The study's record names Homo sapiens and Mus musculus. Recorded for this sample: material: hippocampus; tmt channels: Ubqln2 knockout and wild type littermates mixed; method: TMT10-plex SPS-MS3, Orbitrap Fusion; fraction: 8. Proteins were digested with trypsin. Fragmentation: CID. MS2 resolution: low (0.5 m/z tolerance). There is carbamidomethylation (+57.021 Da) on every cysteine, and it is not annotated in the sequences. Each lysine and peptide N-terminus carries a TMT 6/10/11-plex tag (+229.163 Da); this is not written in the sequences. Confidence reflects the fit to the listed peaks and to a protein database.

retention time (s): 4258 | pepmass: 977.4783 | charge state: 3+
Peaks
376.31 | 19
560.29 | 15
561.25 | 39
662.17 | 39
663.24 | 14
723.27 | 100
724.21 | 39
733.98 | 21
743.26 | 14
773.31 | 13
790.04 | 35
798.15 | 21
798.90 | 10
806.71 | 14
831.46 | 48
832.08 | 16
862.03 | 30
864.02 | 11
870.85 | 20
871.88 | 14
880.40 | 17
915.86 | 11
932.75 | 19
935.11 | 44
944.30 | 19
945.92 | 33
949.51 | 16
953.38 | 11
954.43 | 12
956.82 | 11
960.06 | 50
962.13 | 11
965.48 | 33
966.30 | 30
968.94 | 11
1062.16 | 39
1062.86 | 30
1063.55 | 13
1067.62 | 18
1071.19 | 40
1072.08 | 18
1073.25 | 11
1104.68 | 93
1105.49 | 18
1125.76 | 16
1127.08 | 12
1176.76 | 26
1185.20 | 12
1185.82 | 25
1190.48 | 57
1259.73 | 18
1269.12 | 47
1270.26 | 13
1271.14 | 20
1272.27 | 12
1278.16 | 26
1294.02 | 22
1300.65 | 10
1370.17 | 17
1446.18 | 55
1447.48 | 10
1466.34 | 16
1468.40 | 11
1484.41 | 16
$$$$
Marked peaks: 376.31 is y1; 560.29 is b3; 561.25 is y3; 662.17 is y4; 663.24 is y4 13C; 723.27 is b4; 724.21 is b4 13C; 743.26 is y11++; 773.31 is y5-NH3; 806.71 is y12++; 831.46 is b12++; 870.85 is y13++; 932.75 is b14++; 935.11 is y14++; 949.51 is b6; 953.38 is y6; 1062.16 is b16-H2O++ or b7; 1067.62 is y7; 1071.19 is b16++; 1104.68 is y17++; 1185.82 is b18++ or y18++; 1190.48 is b8; 1269.12 is b20-H2O++; 1278.16 is b20++; 1294.02 is y20++
ID: NTDYPELQQQNTDSNYQTGQK
Probability correct: 99%
Monoisotopic mass: 2929.4096 Da
Precursor mass error: +1.2 ppm
Bond coverage: 15 of 20
Order taken from the database: T2-D3, P5-E6, N11-T12, D13-S14, G19-Q20